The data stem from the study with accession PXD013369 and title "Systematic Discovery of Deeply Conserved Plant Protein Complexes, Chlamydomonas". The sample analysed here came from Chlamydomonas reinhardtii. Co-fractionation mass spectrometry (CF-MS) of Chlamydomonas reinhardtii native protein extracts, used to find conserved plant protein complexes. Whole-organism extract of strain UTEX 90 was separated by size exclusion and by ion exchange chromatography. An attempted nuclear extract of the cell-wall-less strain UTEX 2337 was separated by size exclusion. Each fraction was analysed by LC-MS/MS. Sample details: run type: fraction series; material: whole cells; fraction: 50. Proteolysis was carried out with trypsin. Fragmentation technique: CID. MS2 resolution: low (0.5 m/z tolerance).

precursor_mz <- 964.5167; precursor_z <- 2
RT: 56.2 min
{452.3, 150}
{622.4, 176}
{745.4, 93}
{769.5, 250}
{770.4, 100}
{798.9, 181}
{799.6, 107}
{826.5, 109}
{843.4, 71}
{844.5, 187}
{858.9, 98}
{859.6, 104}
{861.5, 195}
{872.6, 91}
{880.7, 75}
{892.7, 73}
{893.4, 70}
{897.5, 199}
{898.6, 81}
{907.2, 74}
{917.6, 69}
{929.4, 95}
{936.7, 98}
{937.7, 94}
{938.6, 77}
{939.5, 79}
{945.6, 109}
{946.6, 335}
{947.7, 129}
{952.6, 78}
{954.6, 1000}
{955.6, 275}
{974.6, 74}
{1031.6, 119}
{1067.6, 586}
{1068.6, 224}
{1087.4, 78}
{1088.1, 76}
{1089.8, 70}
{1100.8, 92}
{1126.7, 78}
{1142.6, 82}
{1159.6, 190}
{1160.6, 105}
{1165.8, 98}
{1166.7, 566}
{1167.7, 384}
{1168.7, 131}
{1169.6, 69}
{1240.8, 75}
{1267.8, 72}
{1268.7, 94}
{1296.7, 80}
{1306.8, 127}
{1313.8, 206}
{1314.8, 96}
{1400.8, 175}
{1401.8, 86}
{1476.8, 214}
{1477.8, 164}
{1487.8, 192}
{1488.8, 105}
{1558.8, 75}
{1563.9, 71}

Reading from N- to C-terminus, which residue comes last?
That is lysine (K).

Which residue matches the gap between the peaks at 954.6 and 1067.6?
With a residue mass of 113.1, leucine or isoleucine (L/I) matches the gap of 113.0.

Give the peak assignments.
954.6: y9+, 1067.6: y10+, 1166.7: y11+, 1167.7: y11+ M+1, 946.6: a10+, 769.5: y7+, 1068.6: y10+ M+1, 1476.8: b15+, 1313.8: y12+, 897.5: y8+, 861.5: b9+, 1487.8: y14+, 1159.6: b12+, 844.5: b9-NH3+, 622.4: y6+, 1400.8: y13+, 1477.8: b15+ M+1, 452.3: y4+, 1306.8: b13+, 1031.6: b11+, 1488.8: y14+ M+1, 1160.6: b12+ M+1, 770.4: y7+ M+1, 1314.8: y12+ M+1, 745.4: b8-NH3+, 872.6: y17++, 1401.8: y13+ M+1, 1142.6: b12-NH3+, 898.6: y8+ M+1, 1296.7: y12-NH3+, 880.7: y8-NH3+, 1558.8: y15+, 974.6: b10+, 843.4: b9-H2O+, 1563.9: b16+

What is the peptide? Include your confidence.
  IANAASSFVIGQFGISAFK [near certain, 99%]

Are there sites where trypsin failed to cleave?
Zero missed sites.

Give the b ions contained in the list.
b9, b10, b11, b12, b13, b15 and b16.